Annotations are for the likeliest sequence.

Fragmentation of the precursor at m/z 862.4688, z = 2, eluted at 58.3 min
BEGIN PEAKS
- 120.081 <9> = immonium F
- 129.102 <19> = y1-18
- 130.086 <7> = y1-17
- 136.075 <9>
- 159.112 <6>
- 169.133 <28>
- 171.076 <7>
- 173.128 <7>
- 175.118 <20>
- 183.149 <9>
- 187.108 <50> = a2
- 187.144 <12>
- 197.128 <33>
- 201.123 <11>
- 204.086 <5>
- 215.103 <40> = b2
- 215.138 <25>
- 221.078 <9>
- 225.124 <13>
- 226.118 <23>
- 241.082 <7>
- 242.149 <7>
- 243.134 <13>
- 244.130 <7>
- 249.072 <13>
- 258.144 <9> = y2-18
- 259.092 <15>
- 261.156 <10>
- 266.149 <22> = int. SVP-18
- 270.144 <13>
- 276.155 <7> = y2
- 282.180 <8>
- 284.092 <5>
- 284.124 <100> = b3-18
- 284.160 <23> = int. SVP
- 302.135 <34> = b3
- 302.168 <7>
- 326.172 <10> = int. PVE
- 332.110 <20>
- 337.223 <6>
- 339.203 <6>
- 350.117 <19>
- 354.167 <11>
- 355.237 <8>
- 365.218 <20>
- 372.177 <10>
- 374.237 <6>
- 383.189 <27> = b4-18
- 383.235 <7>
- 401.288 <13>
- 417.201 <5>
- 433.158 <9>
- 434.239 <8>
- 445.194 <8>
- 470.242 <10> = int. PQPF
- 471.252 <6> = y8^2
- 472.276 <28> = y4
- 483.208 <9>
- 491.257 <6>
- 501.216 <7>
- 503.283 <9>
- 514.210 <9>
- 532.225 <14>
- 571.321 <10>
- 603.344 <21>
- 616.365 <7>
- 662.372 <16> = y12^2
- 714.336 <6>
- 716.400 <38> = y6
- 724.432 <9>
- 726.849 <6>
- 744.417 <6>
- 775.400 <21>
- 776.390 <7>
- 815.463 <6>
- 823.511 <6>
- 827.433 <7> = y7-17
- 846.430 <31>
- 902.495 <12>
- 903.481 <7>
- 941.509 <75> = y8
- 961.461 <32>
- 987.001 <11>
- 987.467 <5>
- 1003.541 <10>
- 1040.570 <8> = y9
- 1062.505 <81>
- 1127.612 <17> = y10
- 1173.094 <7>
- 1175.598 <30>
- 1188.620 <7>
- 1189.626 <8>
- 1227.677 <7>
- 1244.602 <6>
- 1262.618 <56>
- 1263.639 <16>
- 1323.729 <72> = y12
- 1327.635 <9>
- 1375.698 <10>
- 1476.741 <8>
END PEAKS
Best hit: DVSVPVSVPQPFPVEK
Conf.: high
Modifications: none | Elemental formula: C80H126N18O24 | Monoisotopic mass: 1722.9192 Da | Precursor mass error: +2.2 ppm | Share of listed intensity explained: 39% | Cleavages seen: 9 of 15 | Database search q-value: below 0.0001 | Species: Diaphorina citri | Measured neutral mass: 1722.923 Da

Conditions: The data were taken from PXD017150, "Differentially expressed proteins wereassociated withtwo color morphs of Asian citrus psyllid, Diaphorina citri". The sample originates from Diaphorina citri. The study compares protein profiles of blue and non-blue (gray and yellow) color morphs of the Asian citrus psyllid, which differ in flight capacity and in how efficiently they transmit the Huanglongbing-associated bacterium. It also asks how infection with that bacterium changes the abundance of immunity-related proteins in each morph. Digestion enzyme: trypsin. Measurements were performed with Q Exactive as the instrument.